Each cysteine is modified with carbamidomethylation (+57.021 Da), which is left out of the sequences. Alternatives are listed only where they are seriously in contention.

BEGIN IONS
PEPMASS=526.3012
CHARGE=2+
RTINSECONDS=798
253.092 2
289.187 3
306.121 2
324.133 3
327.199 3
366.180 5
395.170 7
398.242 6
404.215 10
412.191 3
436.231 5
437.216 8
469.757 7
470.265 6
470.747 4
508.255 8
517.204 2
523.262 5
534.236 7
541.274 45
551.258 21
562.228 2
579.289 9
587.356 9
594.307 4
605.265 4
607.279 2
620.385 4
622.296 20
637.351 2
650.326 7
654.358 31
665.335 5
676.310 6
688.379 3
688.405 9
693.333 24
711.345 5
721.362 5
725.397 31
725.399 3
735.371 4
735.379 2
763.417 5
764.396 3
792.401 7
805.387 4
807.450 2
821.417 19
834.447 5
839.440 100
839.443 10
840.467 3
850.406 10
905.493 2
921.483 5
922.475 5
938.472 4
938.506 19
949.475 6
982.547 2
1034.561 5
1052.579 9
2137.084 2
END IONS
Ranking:
  LVNALHDAAK (99%)
Precursor error: +5.4 ppm; Matched intensity: 53%; Bonds covered: 9 of 9; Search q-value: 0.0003; Precursor neutral mass: 1050.588 Da
Matched peaks: {"y3": 289.187, "y4": 404.215, "y5": 541.274, "y6": 654.358, "y7": 725.397, "y8": 839.440, "y9": 938.506, "y9^2": 469.757, "b3": 327.199, "b4": 398.242, "b7": 763.417, "b8": 834.447, "b9": 905.493, "y5-18": 523.262, "y9-17": 921.483, "internal-HD": 253.092, "internal-HDA": 324.133, "internal-LHD": 366.180, "internal-HDAA": 395.170, "internal-NALH": 436.231, "internal-ALHD": 437.216}

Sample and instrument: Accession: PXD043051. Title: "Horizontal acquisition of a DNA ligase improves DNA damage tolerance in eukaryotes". The sample was sourced from Adineta vaga. Recorded for this sample: material: whole animal soluble protein extract. Proteolytic enzyme: trypsin. The instrument in this experiment was timsTOF Pro.